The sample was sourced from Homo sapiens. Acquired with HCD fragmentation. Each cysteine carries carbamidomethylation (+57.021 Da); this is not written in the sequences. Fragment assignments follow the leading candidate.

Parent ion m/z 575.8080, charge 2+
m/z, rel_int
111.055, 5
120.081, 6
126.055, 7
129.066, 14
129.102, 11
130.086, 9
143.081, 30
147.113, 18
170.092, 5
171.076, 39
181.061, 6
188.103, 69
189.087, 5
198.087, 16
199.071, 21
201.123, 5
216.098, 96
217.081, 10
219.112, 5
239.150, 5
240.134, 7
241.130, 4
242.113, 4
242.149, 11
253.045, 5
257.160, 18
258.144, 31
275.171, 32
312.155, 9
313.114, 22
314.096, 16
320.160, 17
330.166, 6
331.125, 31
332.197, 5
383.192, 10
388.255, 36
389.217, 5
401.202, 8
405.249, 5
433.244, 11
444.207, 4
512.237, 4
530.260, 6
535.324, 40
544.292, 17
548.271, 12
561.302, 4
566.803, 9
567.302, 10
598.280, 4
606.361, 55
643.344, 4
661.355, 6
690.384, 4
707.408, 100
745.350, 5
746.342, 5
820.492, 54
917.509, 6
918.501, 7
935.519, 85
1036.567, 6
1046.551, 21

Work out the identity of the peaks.
- y1 +K, 147.11
- y2 +Q, 275.17
- y3 +L, 388.26
- y4 +F, 535.32
- y5 +A, 606.36
- y6 +T, 707.41
- y7 +L, 820.49
- y8 +D, 935.52
- y9 +T, 1036.57
- b2 +NT, 216.10
- b3 +D, 331.13
- b4 +L, 444.21
- y1-H2O, 129.10
- y1-NH3, 130.09
- y2-H2O, 257.16
- y2-NH3, 258.14
- y6-NH3, 690.38
- y8-H2O, 917.51
- y8-NH3, 918.50
- b2-H2O, 198.09
- b2-NH3, 199.07
- b3-H2O, 313.11
- b3-NH3, 314.10
- b6-H2O, 598.28
- b7-H2O, 745.35
- b7-NH3, 746.34
- a2, 188.10
- prec-H2O++, 566.80
- TD-CO internal, 189.09
- TD internal, 217.08
- AF internal, 219.11
- LQ internal, 242.15
- TDL-H2O internal, 312.16
- TAF internal, 320.16
- TDL internal, 330.17
- AFL internal, 332.20
- FLQ internal, 389.22
- DLTA internal, 401.20
- LTAF internal, 433.24
- immonium F, 120.08
- prec-H2O++ iso1, 567.30

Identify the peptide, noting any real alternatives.
NTDLTAFLQK (near certain)

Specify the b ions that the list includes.
b2, b3 and b4.

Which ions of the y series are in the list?
y1, y2, y3, y4, y5, y6, y7, y8 and y9.